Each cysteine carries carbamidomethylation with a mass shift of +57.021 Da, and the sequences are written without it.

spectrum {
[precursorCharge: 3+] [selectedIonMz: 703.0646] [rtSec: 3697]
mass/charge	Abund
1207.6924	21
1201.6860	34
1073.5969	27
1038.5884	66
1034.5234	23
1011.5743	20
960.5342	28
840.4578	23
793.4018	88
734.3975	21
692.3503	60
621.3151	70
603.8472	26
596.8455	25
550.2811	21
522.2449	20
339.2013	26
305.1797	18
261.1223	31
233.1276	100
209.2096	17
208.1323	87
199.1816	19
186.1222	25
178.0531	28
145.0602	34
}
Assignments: 793.4018 y9 | 621.3151 y7 | 692.3503 y8 | 1201.6860 b12 | 960.5342 b9 | 1034.5234 y12 | 550.2811 y6 | 199.1816 a2 | 305.1797 y3
Shortlist:
  LLLTHPGVEIGALTAASSAGTK (confidence 0.90)
PTMs: none; Chemical formula: C93H159N25O30; Source protein: N-acetyl-gamma-glutamyl-phosphate reductase (argC, A0A9R0P1Q0); Location: 21-42; Precursor neutral mass: 2106.172 Da

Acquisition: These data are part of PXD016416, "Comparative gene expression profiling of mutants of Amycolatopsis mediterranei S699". The sample was taken from Amycolatopsis mediterranei S699. Conditions of this sample: material: cells. Peptides were generated by digestion with trypsin. Note that the instrument was Q Exactive.